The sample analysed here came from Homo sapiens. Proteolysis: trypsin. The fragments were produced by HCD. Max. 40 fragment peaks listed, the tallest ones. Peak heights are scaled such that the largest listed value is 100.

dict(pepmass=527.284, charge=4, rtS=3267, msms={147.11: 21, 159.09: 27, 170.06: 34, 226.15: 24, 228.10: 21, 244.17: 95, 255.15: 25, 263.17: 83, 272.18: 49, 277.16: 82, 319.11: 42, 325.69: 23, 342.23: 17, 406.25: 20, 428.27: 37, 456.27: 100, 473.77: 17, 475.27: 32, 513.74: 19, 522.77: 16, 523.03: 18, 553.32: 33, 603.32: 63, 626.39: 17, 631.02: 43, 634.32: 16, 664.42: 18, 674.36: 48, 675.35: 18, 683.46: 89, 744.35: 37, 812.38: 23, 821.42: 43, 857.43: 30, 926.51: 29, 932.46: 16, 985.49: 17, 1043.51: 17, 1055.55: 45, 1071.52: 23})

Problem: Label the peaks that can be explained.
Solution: 147.11 -> y1 | 244.17 -> y2 | 664.42 -> y6 | 406.25 -> y7(2+) | 926.51 -> y8 | 1055.55 -> y9 | 456.27 -> b4 | 553.32 -> b5 | 277.16 -> b5(2+) | 325.69 -> b6(2+) | 226.15 -> y2-H2O | 428.27 -> a4 | 523.03 -> precursor-NH3(4+)

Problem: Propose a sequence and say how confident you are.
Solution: (carb)-KRGAPPSSNIEDFHGLLPK [99%]

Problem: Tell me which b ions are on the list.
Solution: b4, b5 and b6.

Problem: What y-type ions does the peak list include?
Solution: y1, y2, y6, y7, y8 and y9.

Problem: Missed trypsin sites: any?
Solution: 2, located after K1 and R2.